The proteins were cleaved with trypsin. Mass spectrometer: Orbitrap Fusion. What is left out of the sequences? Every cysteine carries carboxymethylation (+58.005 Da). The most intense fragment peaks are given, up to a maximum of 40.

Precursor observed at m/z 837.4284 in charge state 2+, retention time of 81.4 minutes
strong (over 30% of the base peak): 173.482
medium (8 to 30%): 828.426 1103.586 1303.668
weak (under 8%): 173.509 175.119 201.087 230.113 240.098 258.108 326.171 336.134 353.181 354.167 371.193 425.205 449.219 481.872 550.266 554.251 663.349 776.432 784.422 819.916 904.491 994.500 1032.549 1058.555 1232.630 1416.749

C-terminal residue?
It is arginine (R).

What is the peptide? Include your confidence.
QEIAEAQQLITICR
Probability correct: 0.99

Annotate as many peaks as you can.
  175.119 y1
  201.087 int(AE)
  230.113 a2
  240.098 b2-H2O
  258.108 b2
  336.134 y2
  353.181 b3-H2O
  354.167 b3-NH3
  371.193 b3
  425.205 b4-NH3
  449.219 y3
  550.266 y4
  554.251 b5-NH3
  663.349 y5
  776.432 y6
  828.426 parent-H2O²⁺
  904.491 y7
  1032.549 y8
  1103.586 y9
  1232.630 y10
  1303.668 y11
  1416.749 y12

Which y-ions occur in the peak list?
y1, y2, y3, y4, y5, y6, y7, y8, y9, y10, y11 and y12.